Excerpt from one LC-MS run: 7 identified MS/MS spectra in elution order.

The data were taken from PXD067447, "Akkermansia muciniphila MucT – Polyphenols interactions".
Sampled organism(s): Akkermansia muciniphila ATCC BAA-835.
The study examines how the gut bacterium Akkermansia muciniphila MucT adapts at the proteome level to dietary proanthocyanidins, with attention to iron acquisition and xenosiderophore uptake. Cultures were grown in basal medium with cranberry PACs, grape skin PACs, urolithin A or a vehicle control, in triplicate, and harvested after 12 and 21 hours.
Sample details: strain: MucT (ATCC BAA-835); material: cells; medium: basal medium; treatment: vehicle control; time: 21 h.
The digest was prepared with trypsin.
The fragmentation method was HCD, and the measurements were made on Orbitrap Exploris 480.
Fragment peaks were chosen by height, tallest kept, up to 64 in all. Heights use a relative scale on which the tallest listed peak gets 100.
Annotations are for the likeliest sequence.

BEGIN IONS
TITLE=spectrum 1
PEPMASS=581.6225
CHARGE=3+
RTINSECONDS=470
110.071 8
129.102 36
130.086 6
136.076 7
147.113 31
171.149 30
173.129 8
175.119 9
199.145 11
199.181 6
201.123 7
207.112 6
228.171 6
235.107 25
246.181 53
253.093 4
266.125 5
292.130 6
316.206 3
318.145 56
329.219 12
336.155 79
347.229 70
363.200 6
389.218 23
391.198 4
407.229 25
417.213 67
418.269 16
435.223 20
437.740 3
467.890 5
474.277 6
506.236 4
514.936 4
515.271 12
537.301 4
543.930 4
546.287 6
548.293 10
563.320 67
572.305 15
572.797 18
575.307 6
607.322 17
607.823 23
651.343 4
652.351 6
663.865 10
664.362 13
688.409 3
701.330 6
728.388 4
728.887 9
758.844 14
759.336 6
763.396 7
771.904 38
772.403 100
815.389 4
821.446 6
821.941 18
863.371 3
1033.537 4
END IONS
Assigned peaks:
* 175.119 = y1+ +R
* 688.409 = y5+
* 701.330 = y12++
* 467.890 = y12+++
* 758.844 = y13++ +D
* 506.236 = y13+++
* 815.389 = y14++ +I
* 543.930 = y14+++
* 199.181 = a2+
* 110.071 = H immonium
Possible peptides:
1. IIDHDGDASMEQKKR 90%
PTMs: none | Monoisotopic mass: 1741.8417 Da | Share of listed intensity explained: 6% | Backbone bonds with an ion: 5 of 14 | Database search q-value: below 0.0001

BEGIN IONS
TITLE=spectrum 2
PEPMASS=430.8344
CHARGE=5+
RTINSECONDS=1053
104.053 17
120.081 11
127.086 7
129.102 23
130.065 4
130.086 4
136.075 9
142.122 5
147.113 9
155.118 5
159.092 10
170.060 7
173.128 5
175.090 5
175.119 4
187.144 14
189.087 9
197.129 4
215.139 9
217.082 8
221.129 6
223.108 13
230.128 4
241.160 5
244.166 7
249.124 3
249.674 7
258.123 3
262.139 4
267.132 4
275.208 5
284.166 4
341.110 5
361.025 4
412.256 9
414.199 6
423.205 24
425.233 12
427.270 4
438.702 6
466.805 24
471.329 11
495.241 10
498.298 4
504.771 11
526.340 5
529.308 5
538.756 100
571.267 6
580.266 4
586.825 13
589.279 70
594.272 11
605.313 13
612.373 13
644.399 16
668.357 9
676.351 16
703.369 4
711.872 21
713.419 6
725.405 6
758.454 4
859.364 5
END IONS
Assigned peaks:
* 147.113 = y1+ +K
* 275.208 = y2+ +K
* 471.329 = y4+ +PV
* 758.454 = y6+ +TW
* 529.308 = y9++ +NGK
* 586.825 = y10++ +D
* 668.357 = y11++ +Y
* 711.872 = y12++ +S
* 427.270 = b4+
* 526.340 = b5+ +V
* 129.102 = y1-H2O+
* 130.086 = y1-NH3+
* 538.756 = b10-NH3++
* 104.053 = M immonium
* 136.075 = Y immonium
* 159.092 = W immonium
Possible peptides:
1. IKGQVAMSYDNGKTWPVKK 99%
PTMs: none | Monoisotopic mass: 2149.1354 Da | Share of listed intensity explained: 36% | Backbone bonds with an ion: 10 of 18 | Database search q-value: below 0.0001

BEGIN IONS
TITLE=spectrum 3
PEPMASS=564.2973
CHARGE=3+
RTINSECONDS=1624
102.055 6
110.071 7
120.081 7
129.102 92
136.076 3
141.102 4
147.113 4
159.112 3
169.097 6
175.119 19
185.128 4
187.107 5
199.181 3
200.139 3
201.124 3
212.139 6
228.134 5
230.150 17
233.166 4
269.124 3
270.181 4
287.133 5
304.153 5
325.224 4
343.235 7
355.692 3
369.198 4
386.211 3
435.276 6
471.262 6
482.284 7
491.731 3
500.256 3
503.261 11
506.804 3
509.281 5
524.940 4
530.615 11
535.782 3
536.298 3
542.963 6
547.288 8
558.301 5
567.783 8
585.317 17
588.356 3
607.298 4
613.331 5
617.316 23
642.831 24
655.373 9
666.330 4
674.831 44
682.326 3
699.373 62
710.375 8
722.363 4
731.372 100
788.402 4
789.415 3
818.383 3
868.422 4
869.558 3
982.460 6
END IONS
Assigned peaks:
* 175.119 = y1+ +R
* 607.298 = y4+ +EM(+15.99)R
* 304.153 = y4++
* 503.261 = y8++
* 567.783 = y9++ +E
* 617.316 = y10++ +V
* 674.831 = y11++ +D
* 731.372 = y12++ +L
* 530.615 = y13+++ +K
* 230.150 = b2+ +TK
* 343.235 = b3+ +L
* 818.383 = y6-NH3+
* 471.262 = y8-CH4SO++
* 535.782 = y9-CH4SO++
* 585.317 = y10-CH4SO++
* 642.831 = y11-CH4SO++
* 699.373 = y12-CH4SO++
* 722.363 = y12-H2O++
* 212.139 = b2-H2O+
* 325.224 = b3-H2O+
* 542.963 = p-CH4SO+++
* 102.055 = E immonium
Possible peptides:
1. TKLDVEGILDEM(+15.99)RR 99%
PTMs: oxidation on M12 | Monoisotopic mass: 1689.8720 Da | Share of listed intensity explained: 59% | Backbone bonds with an ion: 8 of 13 | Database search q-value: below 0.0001

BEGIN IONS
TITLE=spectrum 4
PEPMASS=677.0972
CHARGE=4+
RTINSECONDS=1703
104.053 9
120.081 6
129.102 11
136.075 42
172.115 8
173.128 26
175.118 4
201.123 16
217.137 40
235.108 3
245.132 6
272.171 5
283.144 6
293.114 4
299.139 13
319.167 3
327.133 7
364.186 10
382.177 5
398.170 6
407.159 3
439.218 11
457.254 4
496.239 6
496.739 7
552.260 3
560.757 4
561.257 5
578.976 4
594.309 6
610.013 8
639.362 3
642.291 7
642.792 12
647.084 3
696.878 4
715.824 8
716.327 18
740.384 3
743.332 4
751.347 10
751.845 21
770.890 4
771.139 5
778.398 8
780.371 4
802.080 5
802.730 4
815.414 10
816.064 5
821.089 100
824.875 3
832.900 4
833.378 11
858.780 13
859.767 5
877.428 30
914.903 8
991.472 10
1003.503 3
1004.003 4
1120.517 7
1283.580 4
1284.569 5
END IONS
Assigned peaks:
* 175.118 = y1+ +R
* 639.362 = y10++
* 696.878 = y11++ +D
* 578.976 = y14+++ +RGE
* 740.384 = y19+++
* 778.398 = y20+++ +N
* 802.080 = y21+++ +A
* 821.089 = y22+++ +G
* 858.780 = y23+++ +I
* 245.132 = b2+ +MI
* 217.137 = a2+
* 104.053 = M immonium
* 120.081 = F immonium
Possible peptides:
1. MIGANANAIDRGEDRNLFKEAMLR 90%
PTMs: none | Monoisotopic mass: 2704.3537 Da | Share of listed intensity explained: 33% | Backbone bonds with an ion: 9 of 23 | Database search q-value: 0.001
Probable co-eluting peptide: SLYYAFYENPGEHNAPR (3+, m/z 676.65): b2+ 201.123, y2+ 272.171, b3+ 364.186, y4+ 457.254, y5+ 594.309, y7+ 780.371, y8+ 877.428, y9+ 991.472, y10+ 1120.517, y11+ 1283.580

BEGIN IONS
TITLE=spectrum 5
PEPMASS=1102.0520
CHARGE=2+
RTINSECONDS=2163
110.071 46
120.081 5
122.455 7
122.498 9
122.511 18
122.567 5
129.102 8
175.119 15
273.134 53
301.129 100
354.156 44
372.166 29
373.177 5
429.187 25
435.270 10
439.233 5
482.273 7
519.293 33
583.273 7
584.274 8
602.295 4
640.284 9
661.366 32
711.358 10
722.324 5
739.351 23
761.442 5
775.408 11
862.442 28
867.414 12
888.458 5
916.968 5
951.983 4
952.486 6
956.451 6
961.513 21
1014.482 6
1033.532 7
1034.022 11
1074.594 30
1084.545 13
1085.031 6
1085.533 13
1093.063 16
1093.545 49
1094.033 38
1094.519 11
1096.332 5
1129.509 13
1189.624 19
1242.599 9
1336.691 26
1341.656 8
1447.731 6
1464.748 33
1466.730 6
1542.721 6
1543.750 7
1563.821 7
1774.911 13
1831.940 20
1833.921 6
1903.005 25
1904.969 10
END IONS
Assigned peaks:
* 175.119 = y1+ +R
* 435.270 = y3+ +FL
* 661.366 = y5+ +PE
* 775.408 = y6+ +N
* 862.442 = y7+ +S
* 961.513 = y8+ +V
* 1074.594 = y9+ +I
* 1189.624 = y10+ +D
* 1336.691 = y11+ +F
* 1464.748 = y12+ +Q
* 1563.821 = y13+ +V
* 1774.911 = y15+ +PN
* 1831.940 = y16+ +G
* 951.983 = y17++ +A
* 1033.532 = y18++ +Y
* 301.129 = b2+ +HY
* 372.166 = b3+ +A
* 429.187 = b4+ +G
* 640.284 = b6+ +PN
* 739.351 = b7+ +V
* 867.414 = b8+ +Q
* 1014.482 = b9+ +F
* 1129.509 = b10+ +D
* 1242.599 = b11+ +I
* 1341.656 = b12+ +V
* 1542.721 = b14+ +SN
* 1447.731 = y12-NH3+
* 354.156 = b3-H2O+
* 722.324 = b7-NH3+
* 273.134 = a2+
* 711.358 = a7+
* 1093.545 = p-NH3++
* 439.233 = PNVQ internal
* 110.071 = H immonium
* 120.081 = F immonium
* 952.486 = y17++ isotope
Possible peptides:
1. HYAGPNVQFDIVSNPEFLR 99%
PTMs: none | Monoisotopic mass: 2202.0858 Da | Share of listed intensity explained: 71% | Backbone bonds with an ion: 15 of 18 | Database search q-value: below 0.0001

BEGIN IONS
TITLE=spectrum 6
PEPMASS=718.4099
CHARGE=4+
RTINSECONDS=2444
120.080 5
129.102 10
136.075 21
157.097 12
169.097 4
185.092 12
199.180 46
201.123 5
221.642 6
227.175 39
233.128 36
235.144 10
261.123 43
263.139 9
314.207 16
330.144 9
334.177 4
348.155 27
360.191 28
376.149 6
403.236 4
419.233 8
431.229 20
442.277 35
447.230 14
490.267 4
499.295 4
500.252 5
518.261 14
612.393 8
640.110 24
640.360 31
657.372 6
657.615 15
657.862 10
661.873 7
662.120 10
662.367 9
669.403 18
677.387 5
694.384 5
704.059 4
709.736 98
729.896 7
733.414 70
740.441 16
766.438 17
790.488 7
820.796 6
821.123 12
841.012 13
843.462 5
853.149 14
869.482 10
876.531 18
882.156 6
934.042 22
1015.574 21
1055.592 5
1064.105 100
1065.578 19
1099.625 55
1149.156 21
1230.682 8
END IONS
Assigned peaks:
* 442.277 = y4+
* 221.642 = y4++
* 612.393 = y6+ +GI
* 669.403 = y7+ +G
* 740.441 = y8+ +A
* 869.482 = y9+ +E
* 499.295 = y10++ +K
* 790.488 = y15++
* 841.012 = y16++ +T
* 876.531 = y17++ +A
* 934.042 = y18++ +D
* 1015.574 = y19++ +Y
* 677.387 = y19+++
* 1064.105 = y20++ +P
* 709.736 = y20+++
* 1099.625 = y21++ +A
* 733.414 = y21+++
* 1149.156 = y22++ +V
* 766.438 = y22+++
* 1230.682 = y23++ +Y
* 820.796 = y23+++
* 853.149 = y24+++ +P
* 640.110 = y24++++
* 882.156 = y25+++ +S
* 227.175 = b2+ +LL
* 314.207 = b3+ +S
* 1055.592 = y20-NH3++
* 199.180 = a2+
* 157.097 = SP-CO internal
* 169.097 = AP internal
* 185.092 = SP internal
* 201.123 = LS internal
* 233.128 = PY-CO internal
* 235.144 = YV-CO internal
* 261.123 = PY internal
* 263.139 = YV internal
* 330.144 = SPY-H2O internal
* 334.177 = YVA internal
* 348.155 = SPY internal
* 360.191 = PYV internal
* 376.149 = PYD internal
* 431.229 = PYVA internal
* 136.075 = Y immonium
* 640.360 = y24++++ isotope
Possible peptides:
1. LLSPYVAPYDATSIRLLKEAGGIPLGR 99%
PTMs: none | Monoisotopic mass: 2869.6066 Da | Share of listed intensity explained: 85% | Backbone bonds with an ion: 17 of 26 | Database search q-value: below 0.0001

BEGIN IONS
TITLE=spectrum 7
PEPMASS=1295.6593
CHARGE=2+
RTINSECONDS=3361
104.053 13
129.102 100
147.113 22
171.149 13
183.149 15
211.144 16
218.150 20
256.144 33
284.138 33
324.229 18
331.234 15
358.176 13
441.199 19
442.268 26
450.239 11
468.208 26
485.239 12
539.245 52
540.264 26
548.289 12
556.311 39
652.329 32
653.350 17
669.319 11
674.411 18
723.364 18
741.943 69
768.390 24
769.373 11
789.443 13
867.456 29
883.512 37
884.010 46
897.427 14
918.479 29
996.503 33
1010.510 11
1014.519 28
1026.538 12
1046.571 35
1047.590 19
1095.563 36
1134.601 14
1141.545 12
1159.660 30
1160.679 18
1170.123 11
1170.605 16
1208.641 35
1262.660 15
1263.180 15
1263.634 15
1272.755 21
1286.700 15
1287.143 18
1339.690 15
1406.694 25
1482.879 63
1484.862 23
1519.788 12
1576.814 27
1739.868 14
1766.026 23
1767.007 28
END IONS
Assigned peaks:
* 147.113 = y1+ +K
* 450.239 = y4+ +CLS
* 1406.694 = y13+
* 1519.788 = y14+ +I
* 1576.814 = y15+ +G
* 1739.868 = y16+ +Y
* 1026.538 = y19++ +LAK
* 468.208 = b4+
* 539.245 = b5+ +A
* 652.329 = b6+ +L
* 723.364 = b7+ +A
* 1014.519 = b9+ +KY
* 129.102 = y1-H2O+
* 996.503 = b9-H2O+
* 1287.143 = p-NH3++
Possible peptides:
1. (-17.03)-QINEALAKYGIGSIEEAEQLCLSK 90%
PTMs: cyclisation to pyroglutamate on the N-terminus | Monoisotopic mass: 2589.2996 Da | Share of listed intensity explained: 28% | Backbone bonds with an ion: 10 of 23 | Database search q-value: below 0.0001